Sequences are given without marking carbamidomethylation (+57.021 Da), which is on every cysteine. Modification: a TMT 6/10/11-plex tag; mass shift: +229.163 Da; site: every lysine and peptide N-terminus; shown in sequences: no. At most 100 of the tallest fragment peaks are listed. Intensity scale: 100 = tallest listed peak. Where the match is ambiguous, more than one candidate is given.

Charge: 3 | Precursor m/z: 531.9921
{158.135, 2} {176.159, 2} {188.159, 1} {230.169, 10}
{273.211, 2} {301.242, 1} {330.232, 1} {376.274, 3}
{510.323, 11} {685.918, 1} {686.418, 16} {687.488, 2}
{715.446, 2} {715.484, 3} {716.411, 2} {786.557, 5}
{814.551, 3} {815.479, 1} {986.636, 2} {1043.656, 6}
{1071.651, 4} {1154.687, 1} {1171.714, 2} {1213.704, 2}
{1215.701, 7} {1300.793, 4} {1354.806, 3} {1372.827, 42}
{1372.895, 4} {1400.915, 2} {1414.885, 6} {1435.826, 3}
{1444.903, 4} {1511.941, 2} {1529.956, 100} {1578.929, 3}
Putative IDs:
1) QKVEQM(ox)K	probable
Mods: oxidation on M6
Theoretical neutral mass: 1592.9528 Da
Error: +1.0 ppm
Explained intensity: 16%
Cleavages seen: 4 of 6
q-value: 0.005
Source protein: Myosin motor domain-containing protein (NEMVEDRAFT_v1g60683, A7RUF8)
Residues: 133-139
Taxon: Nematostella vectensis
Precursor neutral mass: 1592.954 Da
Stretches of unproven order: Q1-K2, E4-Q5
Peak identities: 230.169 = whole tag | 330.232 = a1 | 376.274 = y1 | 687.488 = a2 | 715.484 = b2 | 716.411 = y4-CH4SO | 786.557 = a3 | 814.551 = b3 | 815.479 = y5-CH4SO | 1043.656 = a5 | 1071.651 = b5 | 1154.687 = b6-CH4SO

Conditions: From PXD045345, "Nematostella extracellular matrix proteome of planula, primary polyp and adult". The sample was sourced from Nematostella vectensis. The sample: material: decellularized mesoglea (extracellular matrix). Cleavage enzyme: trypsin. Instrument | Q Exactive.